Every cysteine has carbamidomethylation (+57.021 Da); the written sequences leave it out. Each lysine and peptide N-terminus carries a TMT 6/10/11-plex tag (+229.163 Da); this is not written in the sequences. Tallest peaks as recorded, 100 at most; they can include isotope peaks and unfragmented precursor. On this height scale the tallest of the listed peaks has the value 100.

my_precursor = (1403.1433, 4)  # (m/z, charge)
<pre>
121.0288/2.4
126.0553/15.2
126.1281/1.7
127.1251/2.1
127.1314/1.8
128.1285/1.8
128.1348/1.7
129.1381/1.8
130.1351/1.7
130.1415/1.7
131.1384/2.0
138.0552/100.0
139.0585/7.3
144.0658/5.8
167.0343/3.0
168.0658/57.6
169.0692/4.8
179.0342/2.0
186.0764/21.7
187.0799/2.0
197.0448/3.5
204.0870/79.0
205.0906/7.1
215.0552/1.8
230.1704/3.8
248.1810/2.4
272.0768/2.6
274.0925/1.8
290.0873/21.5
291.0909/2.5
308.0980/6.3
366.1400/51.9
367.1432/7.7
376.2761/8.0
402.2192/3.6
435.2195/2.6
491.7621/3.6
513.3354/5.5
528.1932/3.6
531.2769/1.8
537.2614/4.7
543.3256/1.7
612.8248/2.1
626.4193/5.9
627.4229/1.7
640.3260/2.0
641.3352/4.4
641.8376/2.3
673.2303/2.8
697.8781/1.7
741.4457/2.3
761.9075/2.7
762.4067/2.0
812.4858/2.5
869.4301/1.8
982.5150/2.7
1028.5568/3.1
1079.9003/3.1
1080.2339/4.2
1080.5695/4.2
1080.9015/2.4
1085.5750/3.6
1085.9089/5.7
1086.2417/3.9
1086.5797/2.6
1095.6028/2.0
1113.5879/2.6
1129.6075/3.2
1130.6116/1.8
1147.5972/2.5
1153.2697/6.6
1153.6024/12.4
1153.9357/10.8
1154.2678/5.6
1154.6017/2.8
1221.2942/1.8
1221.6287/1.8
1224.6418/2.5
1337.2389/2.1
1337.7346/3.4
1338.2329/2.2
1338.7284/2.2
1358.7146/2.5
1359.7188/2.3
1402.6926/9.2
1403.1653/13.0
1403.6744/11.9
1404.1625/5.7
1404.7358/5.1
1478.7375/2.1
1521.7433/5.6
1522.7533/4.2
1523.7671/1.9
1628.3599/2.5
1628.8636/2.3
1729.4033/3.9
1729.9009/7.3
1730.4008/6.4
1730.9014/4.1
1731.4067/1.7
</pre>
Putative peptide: GDTHTQILEGLQFNLTQTSEADIHK, glycosylated (about 2353 Da of glycan, composition uncertain), taking the precursor as the M+2 isotope peak
Posterior probability: 0.90
Assigned peaks: 126.1281 reporter; 127.1251 reporter; 127.1314 reporter; 128.1285 reporter; 128.1348 reporter; 129.1381 reporter; 130.1351 reporter; 130.1415 reporter; 131.1384 reporter; 138.0552 HexNAc fragment; 139.0585 HexNAc fragment iso1; 144.0658 HexNAc fragment; 168.0658 HexNAc-2H2O; 169.0692 HexNAc-2H2O iso1; 186.0764 HexNAc-H2O; 187.0799 HexNAc-H2O iso1; 204.0870 HexNAc; 205.0906 HexNAc iso1; 230.1704 cleaved tag; 366.1400 HexHexNAc; 367.1432 HexHexNAc iso1; 376.2761 y1; 402.2192 b2; 435.2195 b6++; 491.7621 b7++; 513.3354 y2; 528.1932 Hex2HexNAc; 612.8248 b9++; 626.4193 y3; 627.4229 y3 iso1; 640.3260 b4; 641.3352 b10++; 641.8376 b10++ iso1; 697.8781 b11++; 741.4457 y4; 761.9075 b12++; 762.4067 b12++ iso1; 812.4858 y5; 869.4301 b6; 982.5150 b7; 1028.5568 y7; 1085.5750 Y0+++; 1085.9089 Y0+++ iso1; 1086.2417 Y0+++ iso2; 1086.5797 Y0+++ iso3; 1095.6028 b8; 1129.6075 y8; 1130.6116 y8 iso1; 1153.2697 Y1+++; 1153.6024 Y1+++ iso1; 1153.9357 Y1+++ iso2; 1154.2678 Y1+++ iso3; 1224.6418 b9; 1358.7146 y10; 1359.7188 y10 iso1; 1729.4033 Y1++; 1729.9009 Y1++ iso1; 1730.4008 Y1++ iso2; 1730.9014 Y1++ iso3

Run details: Derived from Mus musculus. Recorded for this sample: strain: NOD; fraction: HiRIEF fraction 02. Digest: trypsin. The spectra come from Q Exactive HF, and fragmentation was by HCD.